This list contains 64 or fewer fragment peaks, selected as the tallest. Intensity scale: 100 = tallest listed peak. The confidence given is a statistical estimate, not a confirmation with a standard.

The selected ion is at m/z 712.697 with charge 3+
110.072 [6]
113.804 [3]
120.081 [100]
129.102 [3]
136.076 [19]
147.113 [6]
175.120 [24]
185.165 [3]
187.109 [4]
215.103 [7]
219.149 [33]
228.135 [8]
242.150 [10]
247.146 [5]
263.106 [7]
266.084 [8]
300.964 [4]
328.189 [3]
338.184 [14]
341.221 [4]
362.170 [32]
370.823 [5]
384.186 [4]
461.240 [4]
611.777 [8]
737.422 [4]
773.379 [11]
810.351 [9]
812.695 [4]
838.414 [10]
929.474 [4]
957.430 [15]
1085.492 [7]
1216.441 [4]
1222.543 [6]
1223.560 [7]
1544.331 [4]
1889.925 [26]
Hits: {"VFDVLQVLHQFVEDEYR": "99%"}
Modified residues: none | Calculated mass: 2135.0688 Da | Share of listed intensity explained: 83% | Backbone bonds with an ion: 9 of 16 | From protein: Vacuolar protein sorting-associated protein 35 (Tb10.70.5460, Q38C17) | Position in protein: 85-101 | Measured neutral mass: 2135.069 Da | Order not shown by the fragments: V1-F2, L5-L8, V12-E15
Peak assignments: imm. H 110.072, imm. F 120.081, imm. Y 136.076, y1 175.120, internal-DV-CO 187.109, internal-DV 215.103, a2 219.149, internal-QV 228.135, internal-LQ 242.150, b2 247.146, internal-DVL 328.189, y2 338.184, b3 362.170, b4 461.240, y9++ 611.777, y12-NH3++ 773.379, y6 810.351, y13++ 838.414, y7 957.430, y8 1085.492, y9 1222.543, y15 1889.925

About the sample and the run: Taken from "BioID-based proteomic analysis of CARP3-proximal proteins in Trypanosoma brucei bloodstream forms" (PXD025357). The biological source of the sample is Trypanosoma brucei. The sample: material: cells; time: bloodstream form. Digestion protease: trypsin. Instrument = Q Exactive. Charge deconvolution was applied to those fragments whose charge was readable.